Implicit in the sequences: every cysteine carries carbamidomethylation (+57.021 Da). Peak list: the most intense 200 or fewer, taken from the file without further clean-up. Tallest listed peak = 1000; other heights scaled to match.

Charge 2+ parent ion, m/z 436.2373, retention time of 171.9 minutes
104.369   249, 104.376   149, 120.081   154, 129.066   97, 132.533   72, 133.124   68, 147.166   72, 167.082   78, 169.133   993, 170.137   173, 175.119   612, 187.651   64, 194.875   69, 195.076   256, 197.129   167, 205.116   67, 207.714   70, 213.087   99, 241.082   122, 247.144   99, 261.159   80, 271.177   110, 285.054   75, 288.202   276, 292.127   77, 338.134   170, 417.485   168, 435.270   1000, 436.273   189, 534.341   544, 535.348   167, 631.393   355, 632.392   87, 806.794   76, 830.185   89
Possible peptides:
  (pyro)-QEPVFLR (99%)
Mods: cyclisation to pyroglutamate on the N-terminus
Chemical formula: C41H62N10O11
Calculated mass: 870.4600 Da
Cleavages seen: 4 of 6
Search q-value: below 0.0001
From protein: ATP synthase gamma chain (atpG, Q7WEM8)
Protein positions: 181-187
Neutral mass: 870.460 Da
Residues whose order the peaks leave open: Q1-E2, V4-F5
Matched peaks: 120.081 imm F, 169.133 int(PV-CO), 170.137 int(PV-CO) isotope, 175.119 y1, 197.129 int(PV), 213.087 a2, 241.082 b2, 247.144 int(VF), 261.159 int(FL), 271.177 y2-NH3, 288.202 y2, 338.134 b3, 534.341 y4, 535.348 y4 isotope, 631.393 y5, 632.392 y5 isotope

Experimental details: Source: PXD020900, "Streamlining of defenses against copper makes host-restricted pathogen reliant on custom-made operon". Derived from Bordetella bronchiseptica. Experimental condition: material: cells; medium: Stainer-Scholte medium. The proteins underwent trypsin digestion. Spectra from Q Exactive.